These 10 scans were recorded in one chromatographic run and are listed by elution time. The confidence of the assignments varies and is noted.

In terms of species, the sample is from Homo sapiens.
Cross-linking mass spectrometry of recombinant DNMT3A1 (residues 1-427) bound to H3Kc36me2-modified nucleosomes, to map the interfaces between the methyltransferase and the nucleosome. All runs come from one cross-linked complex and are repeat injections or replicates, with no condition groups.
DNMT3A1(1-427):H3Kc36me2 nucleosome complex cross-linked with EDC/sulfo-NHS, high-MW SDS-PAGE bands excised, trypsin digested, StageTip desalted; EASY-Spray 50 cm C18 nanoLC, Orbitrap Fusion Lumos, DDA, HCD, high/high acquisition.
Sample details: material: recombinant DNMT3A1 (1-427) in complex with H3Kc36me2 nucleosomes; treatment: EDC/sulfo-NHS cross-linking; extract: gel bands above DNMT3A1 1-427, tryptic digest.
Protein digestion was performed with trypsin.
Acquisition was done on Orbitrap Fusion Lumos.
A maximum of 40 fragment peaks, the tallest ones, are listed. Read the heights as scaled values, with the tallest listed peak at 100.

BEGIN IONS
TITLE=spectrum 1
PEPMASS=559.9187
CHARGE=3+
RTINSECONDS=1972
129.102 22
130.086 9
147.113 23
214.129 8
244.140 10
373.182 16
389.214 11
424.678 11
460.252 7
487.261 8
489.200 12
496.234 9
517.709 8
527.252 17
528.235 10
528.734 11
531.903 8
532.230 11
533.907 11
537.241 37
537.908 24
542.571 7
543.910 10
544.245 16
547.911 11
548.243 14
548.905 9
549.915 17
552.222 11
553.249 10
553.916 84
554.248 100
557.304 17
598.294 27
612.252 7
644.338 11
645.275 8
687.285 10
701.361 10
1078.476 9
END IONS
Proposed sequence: RSEPQPEEGSPAGGQK with an aluminium ion in place of three protons (+23.958 Da) (unlocalised) (confidence 90%)
Species: Homo sapiens
Neutral mass: 1676.734 Da
Identified fragments:
ion	m/z
p-17(3+)	554.25
p-18(3+)	553.92
b5	598.29
y1	147.11
y1-18	129.10
y6	557.30
b3	373.18
b8(2+)	489.20
y7	644.34
y4	389.21
b7(2+)	424.68
b10-18(2+)	552.22
y8	701.36
b2	244.14
y1-17	130.09
b9(2+)	517.71
b12(2+)	645.28
y5	460.25

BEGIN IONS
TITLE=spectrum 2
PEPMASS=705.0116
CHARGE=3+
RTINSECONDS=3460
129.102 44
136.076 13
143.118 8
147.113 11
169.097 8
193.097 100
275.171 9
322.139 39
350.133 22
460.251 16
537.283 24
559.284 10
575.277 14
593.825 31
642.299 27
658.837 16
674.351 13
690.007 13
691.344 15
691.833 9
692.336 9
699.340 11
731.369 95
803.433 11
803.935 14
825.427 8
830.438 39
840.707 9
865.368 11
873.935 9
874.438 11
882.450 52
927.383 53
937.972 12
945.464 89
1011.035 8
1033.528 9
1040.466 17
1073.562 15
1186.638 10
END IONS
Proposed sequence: YE(+57.02)NGKYDIKDVGVDNAGAK (confidence 40%); alternatively (+57.02)-YENGKYDIKDVGVDNAGAK (confidence 35%)
Neutral mass: 2112.013 Da
Identified fragments, taking the likeliest candidate:
ion	m/z
y8	731.37
y10	945.46
b7	927.38
y17(2+)	882.45
y1-18	129.10
a2	322.14
y9	830.44
y12(2+)	593.83
b10(2+)	642.30
y11(2+)	537.28
b2	350.13
b8	1040.47
y5	460.25
y11	1073.56
y6	575.28
Imm-Y	136.08
y7	674.35
y1	147.11
p-17(3+)	699.34
y17-17(2+)+i	874.44
y12	1186.64
b11(2+)+i	692.34
b11(2+)	691.83
y3	275.17
y17-17(2+)	873.94
y16(2+)	825.43

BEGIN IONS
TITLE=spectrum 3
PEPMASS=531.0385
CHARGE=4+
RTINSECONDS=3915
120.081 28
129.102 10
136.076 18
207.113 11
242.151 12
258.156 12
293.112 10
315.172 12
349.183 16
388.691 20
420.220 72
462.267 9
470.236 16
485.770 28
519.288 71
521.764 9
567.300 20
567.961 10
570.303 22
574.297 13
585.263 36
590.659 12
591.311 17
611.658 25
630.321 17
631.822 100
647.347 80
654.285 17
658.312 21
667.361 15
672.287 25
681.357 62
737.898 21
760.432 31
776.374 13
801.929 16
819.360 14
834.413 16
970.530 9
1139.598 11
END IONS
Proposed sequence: unassigned
Neutral mass: 2120.125 Da

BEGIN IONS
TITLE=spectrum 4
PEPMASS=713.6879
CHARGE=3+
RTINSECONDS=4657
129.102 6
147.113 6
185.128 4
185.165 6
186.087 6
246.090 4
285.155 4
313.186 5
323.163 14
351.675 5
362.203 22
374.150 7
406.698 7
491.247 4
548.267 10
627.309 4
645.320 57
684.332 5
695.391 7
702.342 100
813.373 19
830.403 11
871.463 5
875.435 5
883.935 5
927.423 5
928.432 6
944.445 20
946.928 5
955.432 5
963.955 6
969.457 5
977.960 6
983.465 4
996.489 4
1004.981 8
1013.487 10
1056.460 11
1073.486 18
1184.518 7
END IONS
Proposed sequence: AKVIAGMNAVE(-18.01)ENQGPGESQK (confidence 55%)
Neutral mass: 2138.042 Da
Identified fragments:
ion	m/z
y7	702.34
y6	645.32
y3	362.20
y9	944.45
y8-17	813.37
y10	1073.49
y6(2+)	323.16
y8	830.40
y10-17	1056.46
y5	548.27
int. AGMN	374.15
y11	1184.52
y8-18(2+)	406.70
y1-18	129.10
y9-17+i	928.43
y1	147.11
int. NA	186.09
y7(2+)	351.68
y9-17	927.42
y7-18	684.33
y4	491.25
int. NAV	285.16
int. IA	185.13
int. MN	246.09
y6-18	627.31

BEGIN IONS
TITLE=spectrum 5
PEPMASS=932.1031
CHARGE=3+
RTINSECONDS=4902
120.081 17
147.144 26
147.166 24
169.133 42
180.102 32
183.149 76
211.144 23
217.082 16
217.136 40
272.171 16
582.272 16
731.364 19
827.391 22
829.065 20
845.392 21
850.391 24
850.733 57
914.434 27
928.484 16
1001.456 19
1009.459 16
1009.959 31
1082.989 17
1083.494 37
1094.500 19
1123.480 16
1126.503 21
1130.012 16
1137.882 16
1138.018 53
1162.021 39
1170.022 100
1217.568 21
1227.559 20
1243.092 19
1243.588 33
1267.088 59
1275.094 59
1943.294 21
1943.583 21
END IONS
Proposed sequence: LMPLSSFC(+57.02)SAFHQATYNKQPM(+15.99)YR selected as M+1 (confidence 85%)
Modifications: carbamidomethylation on C8 and oxidation on M21
Theoretical neutral mass: 2792.2873 Da
Backbone bonds with an ion: 7 of 22
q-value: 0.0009
Species: Homo sapiens
Neutral mass: 2793.287 Da (M+1 peak)
Stretches of unproven order: L1-M2, P3-L4, C8-A10, F11-Q19, P20-R23
Identified fragments:
ion	m/z
y19(2+)	1170.02
y21(2+)	1275.09
y21(3+)+i	850.73
y19-64(2+)	1138.02
a2	217.14
y17(2+)+i	1083.49
y21-64(2+)+i	1243.59
y16(2+)+i	1009.96
y21(3+)	850.39
y18(2+)	1126.50
y20-18(2+)	1217.57
b10	1094.50
y21-64(2+)	1243.09
y17(2+)	1082.99
Imm-F	120.08
y4	582.27
y16(2+)	1009.46

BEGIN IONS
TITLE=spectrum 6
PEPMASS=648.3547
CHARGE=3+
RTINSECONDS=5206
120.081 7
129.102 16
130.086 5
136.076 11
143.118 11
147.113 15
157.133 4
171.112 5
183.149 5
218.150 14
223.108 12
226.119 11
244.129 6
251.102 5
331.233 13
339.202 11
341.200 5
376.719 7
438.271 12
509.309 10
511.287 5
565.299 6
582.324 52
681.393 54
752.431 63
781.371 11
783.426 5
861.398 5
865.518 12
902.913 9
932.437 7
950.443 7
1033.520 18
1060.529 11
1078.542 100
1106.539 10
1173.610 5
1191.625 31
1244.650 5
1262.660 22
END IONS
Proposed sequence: DKPLGAVALKSYEEE(-18.01)LAK (confidence 25%); alternatively DKPLGAVALKSYE(-18.01)EELAK (confidence 25%); alternatively DKPLGAVALKSYEE(-18.01)ELAK (confidence 25%); alternatively DKPLGAVALKS(-18.01)YEEELAK (confidence 20%)
Species: Escherichia coli
Neutral mass: 1942.042 Da
Identified fragments, taking the likeliest candidate:
ion	m/z
y9	1078.54
b8	752.43
b7	681.39
b6	582.32
y10	1191.63
y11	1262.66
y1-18	129.10
y1	147.11
y2	218.15
y3	331.23
int. SY-28	223.11
int. PLGAV	438.27
b9	865.52
b2-18	226.12
int. LG-28	143.12
int. PLGA	339.20
y9-18	1060.53
Imm-Y	136.08
int. PLGAVA	509.31
y8-18	932.44
b8(2+)	376.72
y8	950.44
b2	244.13
b6-17	565.30
b7(2+)	341.20
y1-17	130.09
y10-18	1173.61
int. LG	171.11
b5	511.29
int. SY	251.10
y11-18	1244.65

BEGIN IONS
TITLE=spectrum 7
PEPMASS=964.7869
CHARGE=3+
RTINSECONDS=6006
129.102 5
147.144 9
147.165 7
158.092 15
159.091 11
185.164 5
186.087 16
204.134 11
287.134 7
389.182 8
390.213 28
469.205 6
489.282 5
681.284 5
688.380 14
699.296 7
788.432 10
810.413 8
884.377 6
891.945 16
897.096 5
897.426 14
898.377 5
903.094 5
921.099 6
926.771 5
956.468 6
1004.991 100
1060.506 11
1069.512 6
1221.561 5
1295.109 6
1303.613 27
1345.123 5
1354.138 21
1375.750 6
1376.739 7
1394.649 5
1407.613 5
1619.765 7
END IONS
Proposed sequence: NATKAGDDE(-18.01)PEYEDGRGFGIGELVWGK (confidence 15%); alternatively NATKAGD(-18.01)DEPEYEDGRGFGIGELVWGK (confidence 10%); alternatively NATKAGDD(-18.01)EPEYEDGRGFGIGELVWGK (confidence 10%)
Neutral mass: 2891.339 Da
Identified fragments, taking the likeliest candidate:
ion	m/z
y18(2+)	1004.99
y3	390.21
y24(2+)	1303.61
y25(2+)	1354.14
b2	186.09
y16(2+)	891.95
a2	158.09
y13(2+)	688.38
Imm-W	159.09
y19(2+)	1060.51
y2	204.13
y7	788.43
y15(2+)	810.41
b3	287.13
y13	1375.75
b9	884.38
y24-17(2+)	1295.11
y17(2+)	956.47
y4	489.28
y1-18	129.10
y26(3+)	926.77
y25(3+)	903.09
b25(2+)	1345.12

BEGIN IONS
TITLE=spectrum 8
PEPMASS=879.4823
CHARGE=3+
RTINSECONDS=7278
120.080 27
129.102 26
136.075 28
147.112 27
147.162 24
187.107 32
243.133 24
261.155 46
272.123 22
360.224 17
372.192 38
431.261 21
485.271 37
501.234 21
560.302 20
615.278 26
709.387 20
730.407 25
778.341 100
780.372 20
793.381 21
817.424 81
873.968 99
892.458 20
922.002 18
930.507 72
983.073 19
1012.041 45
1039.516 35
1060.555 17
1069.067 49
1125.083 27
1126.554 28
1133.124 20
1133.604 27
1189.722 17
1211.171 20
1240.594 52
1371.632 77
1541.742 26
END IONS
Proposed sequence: YDIKDVGVDNAGAKAGLTFLVDLIK selected as M+1 (confidence 45%)
Neutral mass: 2635.425 Da (M+1 peak)
Identified fragments:
ion	m/z
Imm-Y	136.08
y1	147.11
Imm-F	120.08
y1-18	129.10
y11	1189.72

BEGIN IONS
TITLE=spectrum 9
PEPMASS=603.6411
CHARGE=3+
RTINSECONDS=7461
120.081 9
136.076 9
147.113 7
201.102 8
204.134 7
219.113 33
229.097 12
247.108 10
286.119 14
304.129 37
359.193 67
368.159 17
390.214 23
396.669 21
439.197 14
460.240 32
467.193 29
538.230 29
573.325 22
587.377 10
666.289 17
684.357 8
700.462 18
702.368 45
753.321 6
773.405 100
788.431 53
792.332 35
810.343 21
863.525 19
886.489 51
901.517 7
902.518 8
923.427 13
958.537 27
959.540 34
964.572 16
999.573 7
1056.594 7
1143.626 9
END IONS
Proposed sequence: (+42.01)-FGGYAQSGLLAEITPDK (confidence 90%)
Modifications: acetylation on the N-terminus
Theoretical neutral mass: 1807.8992 Da
Backbone bonds with an ion: 14 of 16
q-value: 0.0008
Species: Escherichia coli
Neutral mass: 1807.901 Da
Stretches of unproven order: F1-G2, P15-D16
Identified fragments:
ion	m/z
y7	773.41
y3	359.19
y8	886.49
y6	702.37
b3	304.13
b8-18	792.33
a2	219.11
y4	460.24
b5	538.23
b4	467.19
y5	573.33
b8	810.34
b6	666.29
a4	439.20
b3-18	286.12
b9	923.43
b2-18	229.10
b2	247.11
Imm-F	120.08
y11	1143.63
Imm-Y	136.08
y6-18	684.36
y9	999.57
y10	1056.59
y1	147.11
b7	753.32

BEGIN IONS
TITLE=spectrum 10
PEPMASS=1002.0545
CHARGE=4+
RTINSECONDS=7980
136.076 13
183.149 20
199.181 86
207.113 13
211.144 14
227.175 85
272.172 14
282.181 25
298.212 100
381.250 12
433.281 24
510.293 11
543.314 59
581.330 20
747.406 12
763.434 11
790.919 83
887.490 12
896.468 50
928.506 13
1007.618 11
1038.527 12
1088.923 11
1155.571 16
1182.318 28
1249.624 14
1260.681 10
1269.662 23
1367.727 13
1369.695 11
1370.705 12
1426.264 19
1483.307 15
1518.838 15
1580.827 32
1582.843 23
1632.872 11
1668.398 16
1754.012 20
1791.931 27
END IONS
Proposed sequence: LIAYPIAVEALSLIYNKDLLPNPPK(+57.02)TWEEIPALDK (confidence 20%); alternatively LIAYPIAVEALSLIYNKDLLPNPPKTWE(+57.02)EIPALDK (confidence 10%); alternatively LIAYPIAVEALSLIYNKDLLPNPPKTWEE(+57.02)IPALDK (confidence 10%)
Neutral mass: 4004.189 Da
Identified fragments, taking the likeliest candidate:
ion	m/z
b3	298.21
a2	199.18
b2	227.18
y13(2+)	790.92
y5	543.31
y15(2+)	896.47
y13	1580.83
y31(3+)	1182.32
y15	1791.93
int. PIA	282.18
y21(2+)	1269.66
y27(2+)	1582.84
int. PIAVEA	581.33
int. PI-28	183.15
y24(2+)	1426.26
int. PI	211.14
Imm-Y	136.08
int. PIAV	381.25
y11-17+i	1370.71
y11-17	1369.70
int. PIAVE	510.29